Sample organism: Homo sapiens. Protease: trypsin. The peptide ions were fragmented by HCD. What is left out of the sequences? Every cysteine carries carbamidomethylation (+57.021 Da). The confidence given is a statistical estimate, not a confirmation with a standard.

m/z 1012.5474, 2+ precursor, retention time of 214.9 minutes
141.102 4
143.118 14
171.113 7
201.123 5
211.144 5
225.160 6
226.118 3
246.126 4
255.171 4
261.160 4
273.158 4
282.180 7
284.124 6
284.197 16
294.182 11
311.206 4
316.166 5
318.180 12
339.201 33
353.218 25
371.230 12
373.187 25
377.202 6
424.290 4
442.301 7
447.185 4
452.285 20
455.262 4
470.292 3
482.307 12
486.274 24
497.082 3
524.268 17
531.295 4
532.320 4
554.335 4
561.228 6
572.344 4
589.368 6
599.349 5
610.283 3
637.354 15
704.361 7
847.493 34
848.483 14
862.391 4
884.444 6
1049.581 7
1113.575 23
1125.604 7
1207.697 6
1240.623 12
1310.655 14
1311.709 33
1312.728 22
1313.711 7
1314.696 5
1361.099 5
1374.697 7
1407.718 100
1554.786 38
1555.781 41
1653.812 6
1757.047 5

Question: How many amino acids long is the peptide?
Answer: 18 residues in total.

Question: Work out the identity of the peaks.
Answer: y(3) = 377.202 | y(4) = 524.268 | y(5) = 637.354 | y(7) = 847.493 | y(11) = 1310.655 | y(12) = 1407.718 | y(12)^2 = 704.361 | y(13) = 1554.786 | b(2) = 171.113 | b(3) = 284.197 | b(4) = 371.230 | b(5) = 470.292 | b(4)-H2O = 353.218 | b(5)-H2O = 452.285 | b(6)-H2O = 599.349 | a(2) = 143.118 | a(5) = 442.301 | internal-LS = 201.123 | internal-PL = 211.144 | internal-LF = 261.160 | internal-PAD = 284.124 | internal-FPA = 316.166 | internal-PADY = 447.185 | internal-PADYN = 561.228 | internal-PLLFT = 572.344 | y(13) iso1 = 1555.781

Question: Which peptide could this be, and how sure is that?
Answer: {"GLLSVFPADYNPLLFTEK": 0.90}

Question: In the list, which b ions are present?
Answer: b2, b3, b4 and b5.